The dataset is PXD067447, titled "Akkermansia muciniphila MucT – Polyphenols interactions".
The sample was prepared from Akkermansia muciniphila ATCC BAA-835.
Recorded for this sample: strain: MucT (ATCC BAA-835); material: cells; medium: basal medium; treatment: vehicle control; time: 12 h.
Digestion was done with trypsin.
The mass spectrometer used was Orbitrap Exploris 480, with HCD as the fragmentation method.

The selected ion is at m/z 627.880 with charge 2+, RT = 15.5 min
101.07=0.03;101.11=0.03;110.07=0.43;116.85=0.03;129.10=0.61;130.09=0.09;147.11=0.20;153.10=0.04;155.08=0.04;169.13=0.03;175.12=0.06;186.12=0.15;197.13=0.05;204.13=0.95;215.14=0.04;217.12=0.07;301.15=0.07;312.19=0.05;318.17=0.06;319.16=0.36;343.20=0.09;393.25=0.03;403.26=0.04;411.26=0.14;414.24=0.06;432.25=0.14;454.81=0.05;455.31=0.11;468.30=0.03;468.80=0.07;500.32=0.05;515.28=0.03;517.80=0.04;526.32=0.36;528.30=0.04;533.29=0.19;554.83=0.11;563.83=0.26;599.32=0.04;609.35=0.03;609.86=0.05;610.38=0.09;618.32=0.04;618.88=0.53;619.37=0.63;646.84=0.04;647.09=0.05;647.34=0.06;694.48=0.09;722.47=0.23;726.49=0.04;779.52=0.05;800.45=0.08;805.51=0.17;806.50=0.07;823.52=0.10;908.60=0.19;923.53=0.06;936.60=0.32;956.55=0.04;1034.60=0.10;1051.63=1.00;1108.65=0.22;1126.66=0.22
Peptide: KGIRGPITLDGK
Confidence: very high
Other candidates: -
Modified residues: none
Elemental formula: C55H99N17O16
Share of listed intensity explained: 81%
Precursor neutral mass: 1253.745 Da
Peak identities: 147.11 is y1, 204.13 is y2, 319.16 is y3, 432.25 is y4, 533.29 is y5, 800.45 is y8, 956.55 is y9, 1126.66 is y11, 563.83 is y11(2+), 186.12 is b2, 455.31 is b4, 722.47 is b7, 823.52 is b8, 936.60 is b9, 468.80 is b9(2+), 1051.63 is b10, 526.32 is b10(2+), 1108.65 is b11, 554.83 is b11(2+), 129.10 is y1-H2O, 130.09 is y1-NH3, 301.15 is y3-H2O, 414.24 is y4-H2O, 515.28 is y5-H2O, 805.51 is b8-H2O, 403.26 is b8-H2O(2+), 1034.60 is b10-NH3, 517.80 is b10-NH3(2+), 101.11 is a1, 694.48 is a7, 908.60 is a9, 618.88 is precursor-H2O(2+), 619.37 is precursor-NH3(2+), 155.08 is int. GP, 197.13 is int. IT-H2O, 215.14 is int. IT, 312.19 is int. PIT